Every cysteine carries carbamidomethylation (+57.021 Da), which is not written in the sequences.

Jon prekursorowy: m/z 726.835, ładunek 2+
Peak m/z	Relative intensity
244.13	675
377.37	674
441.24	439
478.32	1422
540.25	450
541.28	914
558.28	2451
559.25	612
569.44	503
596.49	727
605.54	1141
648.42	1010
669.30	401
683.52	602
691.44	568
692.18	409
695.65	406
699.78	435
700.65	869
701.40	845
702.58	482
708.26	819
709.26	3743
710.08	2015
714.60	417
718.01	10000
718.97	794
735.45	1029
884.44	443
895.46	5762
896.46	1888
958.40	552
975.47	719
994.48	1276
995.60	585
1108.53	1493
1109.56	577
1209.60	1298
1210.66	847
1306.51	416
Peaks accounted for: 718.01 -> precursor-H2O²⁺, 895.46 -> y8, 558.28 -> b5, 896.46 -> y8+i, 1108.53 -> y10, 478.32 -> y4, 1209.60 -> y11, 994.48 -> y9, 605.54 -> y11²⁺, 735.45 -> y7, 648.42 -> y6, 541.28 -> b5-NH3, 1210.66 -> y11+i, 596.49 -> y11-H2O²⁺, 975.47 -> b9, 244.13 -> b2, 377.37 -> y3, 559.25 -> b5+i, 995.60 -> y9+i, 1109.56 -> y10+i, 958.40 -> b9-NH3, 540.25 -> b5-H2O, 441.24 -> b4-H2O, 1306.51 -> b12, 669.30 -> y12²⁺
Hits:
1) DQTNVCSGLTTEK (high)
PTMs: only the fixed ones
Formula: C57H97N17O25S
Theoretical neutral mass: 1451.6562 Da
Intensity explained: 74%
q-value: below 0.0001
Precursor neutral mass: 1451.655 Da
Order not fixed by the main ion series: G8-L9, T11-E12

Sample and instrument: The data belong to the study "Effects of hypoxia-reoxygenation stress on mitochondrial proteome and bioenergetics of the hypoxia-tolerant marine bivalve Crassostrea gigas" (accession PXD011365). Organism: Magallana gigas. Sample details: material: gill mitochondria; extract: phosphoprotein-enriched mitochondrial proteins. Enzyme: trypsin. MS2 resolution: low (0.5 m/z tolerance).